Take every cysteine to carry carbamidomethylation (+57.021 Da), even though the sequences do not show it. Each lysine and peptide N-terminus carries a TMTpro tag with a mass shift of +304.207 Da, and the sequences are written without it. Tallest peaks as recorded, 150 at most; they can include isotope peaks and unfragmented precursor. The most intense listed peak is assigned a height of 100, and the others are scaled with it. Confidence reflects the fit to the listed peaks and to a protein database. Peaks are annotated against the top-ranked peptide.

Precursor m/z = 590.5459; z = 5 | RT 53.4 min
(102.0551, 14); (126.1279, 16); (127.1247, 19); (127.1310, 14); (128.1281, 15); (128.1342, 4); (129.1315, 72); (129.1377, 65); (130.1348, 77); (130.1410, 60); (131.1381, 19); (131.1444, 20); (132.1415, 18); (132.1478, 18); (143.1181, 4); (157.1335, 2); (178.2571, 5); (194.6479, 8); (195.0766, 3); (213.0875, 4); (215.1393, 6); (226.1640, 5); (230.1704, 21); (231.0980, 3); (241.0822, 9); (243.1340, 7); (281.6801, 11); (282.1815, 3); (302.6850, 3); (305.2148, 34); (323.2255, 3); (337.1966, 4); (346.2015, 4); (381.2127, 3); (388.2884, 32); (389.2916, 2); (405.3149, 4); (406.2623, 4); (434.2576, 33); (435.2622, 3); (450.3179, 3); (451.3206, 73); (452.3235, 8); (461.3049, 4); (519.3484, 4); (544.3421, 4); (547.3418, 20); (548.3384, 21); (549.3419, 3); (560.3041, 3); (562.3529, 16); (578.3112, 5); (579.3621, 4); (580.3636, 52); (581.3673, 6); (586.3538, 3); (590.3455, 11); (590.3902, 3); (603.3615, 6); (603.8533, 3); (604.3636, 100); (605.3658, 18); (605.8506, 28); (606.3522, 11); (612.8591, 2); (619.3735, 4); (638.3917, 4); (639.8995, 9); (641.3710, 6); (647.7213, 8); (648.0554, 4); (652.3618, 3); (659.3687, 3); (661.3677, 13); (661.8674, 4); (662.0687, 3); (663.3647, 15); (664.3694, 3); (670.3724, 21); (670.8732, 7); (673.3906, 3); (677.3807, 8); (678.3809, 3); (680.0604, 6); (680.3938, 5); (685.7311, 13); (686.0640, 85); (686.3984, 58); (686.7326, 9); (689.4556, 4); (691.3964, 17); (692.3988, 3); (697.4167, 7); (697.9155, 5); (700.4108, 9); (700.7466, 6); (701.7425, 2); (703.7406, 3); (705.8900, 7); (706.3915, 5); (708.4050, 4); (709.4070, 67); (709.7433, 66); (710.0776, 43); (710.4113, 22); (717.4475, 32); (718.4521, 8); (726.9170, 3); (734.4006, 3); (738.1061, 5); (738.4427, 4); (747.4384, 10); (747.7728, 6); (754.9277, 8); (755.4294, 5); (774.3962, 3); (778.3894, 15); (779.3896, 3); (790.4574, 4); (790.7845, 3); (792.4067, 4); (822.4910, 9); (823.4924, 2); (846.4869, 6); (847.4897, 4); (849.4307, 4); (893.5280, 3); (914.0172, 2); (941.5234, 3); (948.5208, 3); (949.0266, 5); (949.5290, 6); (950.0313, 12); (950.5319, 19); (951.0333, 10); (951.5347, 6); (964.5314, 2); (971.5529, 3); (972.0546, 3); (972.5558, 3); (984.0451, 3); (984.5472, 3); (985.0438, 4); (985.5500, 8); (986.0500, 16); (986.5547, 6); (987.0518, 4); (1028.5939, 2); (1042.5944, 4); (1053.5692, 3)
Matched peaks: 451.3206 [y1 +K], 226.1640 [y1²⁺], 580.3636 [y2 +E], 709.4070 [y3 +E], 822.4910 [y4 +I], 893.5280 [y5 +A], 434.2576 [b1 +E], 547.3418 [b2 +L], 604.3636 [b3 +G], 717.4475 [b4 +L], 846.4869 [b5 +E], 639.8995 [b6²⁺ +K], 697.4167 [b7²⁺ +D], 754.9277 [b8²⁺ +D], 647.7213 [b9³⁺ +K], 1028.5939 [b10²⁺ +D], 686.0640 [b10³⁺], 747.4384 [b12³⁺ +AI], 790.4574 [b13³⁺ +E], 562.3529 [y2-H2O], 281.6801 [y2-H2O²⁺], 691.3964 [y3-H2O], 346.2015 [y3-H2O²⁺], 586.3538 [b3-H2O], 406.2623 [a1], 519.3484 [a2], 689.4556 [a4], 215.1393 [LE-CO internal], 243.1340 [LE internal], 548.3384 [KD internal], 619.3735 [KDA internal], 659.3687 [EKD-H2O internal], 663.3647 [KDD internal], 677.3807 [EKD internal], 734.4006 [DKDA internal], 778.3894 [DDKD internal], 792.4067 [EKDD internal], 102.0551 [imm. E], 305.2148 [intact tag], 126.1279 [tag reporter], 127.1247 [tag reporter], 127.1310 [tag reporter], 128.1281 [tag reporter], 128.1342 [tag reporter], 129.1315 [tag reporter], 129.1377 [tag reporter], 130.1348 [tag reporter], 130.1410 [tag reporter], 131.1381 [tag reporter], 131.1444 [tag reporter], 132.1415 [tag reporter], 132.1478 [tag reporter], 282.1815 [y2-H2O²⁺ isotope], 435.2622 [b1 isotope], 452.3235 [y1 isotope], 549.3419 [KD internal isotope], 581.3673 [y2 isotope], 605.3658 [b3 isotope], 648.0554 [b9³⁺ isotope], 664.3694 [KDD internal isotope], 678.3809 [EKD internal isotope], 686.3984 [b10³⁺ isotope], 686.7326 [b10³⁺ 2nd isotope], 692.3988 [y3-H2O isotope], 697.9155 [b7²⁺ isotope], 710.4113 [y3 isotope], 718.4521 [b4 isotope], 747.7728 [b12³⁺ isotope], 755.4294 [b8²⁺ isotope], 779.3896 [DDKD internal isotope], 823.4924 [y4 isotope], 847.4897 [b5 isotope]
Sequences that fit:
1) ELGLEKDDKDAIEEK | 99%
Modifications: only the fixed ones
Molecular formula: C105[13C]28H222N22[15N]8O42
Error: +2.4 ppm
Matched intensity: 69%
Bond coverage: 14 of 14
Protein match: Lon protease homolog, mitochondrial (Lonp1, Q8CGK3)
Species: Mus musculus
Precursor neutral mass: 2947.693 Da
Residues whose order the peaks leave open: none

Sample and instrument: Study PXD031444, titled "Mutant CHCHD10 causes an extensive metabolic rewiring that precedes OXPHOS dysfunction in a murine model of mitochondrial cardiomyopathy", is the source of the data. Species sampled: Mus musculus. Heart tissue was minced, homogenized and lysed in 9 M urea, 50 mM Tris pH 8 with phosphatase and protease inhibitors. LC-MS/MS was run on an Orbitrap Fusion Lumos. Sample details: material: heart. Digested with trypsin. Recorded with HCD fragmentation (instrument: Orbitrap Fusion Lumos).